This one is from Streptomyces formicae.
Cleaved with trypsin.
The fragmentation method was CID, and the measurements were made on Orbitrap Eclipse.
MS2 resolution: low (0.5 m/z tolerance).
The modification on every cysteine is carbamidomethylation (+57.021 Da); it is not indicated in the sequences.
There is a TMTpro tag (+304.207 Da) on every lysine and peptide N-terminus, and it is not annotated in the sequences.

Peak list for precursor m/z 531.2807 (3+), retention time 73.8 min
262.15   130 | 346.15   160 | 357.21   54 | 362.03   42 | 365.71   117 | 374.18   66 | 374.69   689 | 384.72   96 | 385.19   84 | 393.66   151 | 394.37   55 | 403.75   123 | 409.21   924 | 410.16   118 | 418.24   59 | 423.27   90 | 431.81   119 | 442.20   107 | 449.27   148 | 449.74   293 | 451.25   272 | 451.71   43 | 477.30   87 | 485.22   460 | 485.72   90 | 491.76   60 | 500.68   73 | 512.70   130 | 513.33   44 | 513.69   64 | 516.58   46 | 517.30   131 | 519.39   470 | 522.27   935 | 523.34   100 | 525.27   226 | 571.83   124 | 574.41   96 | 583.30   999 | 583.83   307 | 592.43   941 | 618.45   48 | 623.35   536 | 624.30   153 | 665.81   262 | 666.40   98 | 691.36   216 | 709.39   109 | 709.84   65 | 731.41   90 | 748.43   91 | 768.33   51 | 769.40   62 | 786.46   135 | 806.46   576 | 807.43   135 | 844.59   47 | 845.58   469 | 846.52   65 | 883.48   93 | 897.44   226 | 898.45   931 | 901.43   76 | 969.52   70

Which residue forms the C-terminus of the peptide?
Arginine (R)

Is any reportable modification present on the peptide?
No, nothing to report.

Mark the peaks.
y2 +SR = 262.15 | y3 +F = 409.21 | y4 +I = 522.27 | y5 +T = 623.35 | y6 +Y = 786.46 | y6^2 = 393.66 | y7 +D = 901.43 | y7^2 = 451.25 | y8^2 +V = 500.68 | b2 +TA = 477.30 | b4 +DV = 691.36 | b5 +D = 806.46 | b5^2 = 403.75 | b6 +Y = 969.52 | b6^2 = 485.22 | b9^2 +TIF = 665.81 | b10^2 +S = 709.39 | y6-NH3 = 769.40 | y6-H2O^2 = 384.72 | y7-H2O = 883.48 | y8-H2O^2 = 491.76 | b3-H2O = 574.41 | b8-H2O^2 = 583.30 | a2 = 449.27 | b8^2 or b3 = 592.43 | precursor-H2O^3 = 525.27 | y3 iso1 = 410.16 | y4 iso1 = 523.34 | y5 iso1 = 624.30 | b5 iso1 = 807.43

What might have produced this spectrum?
  TADVDYTIFSR	0.99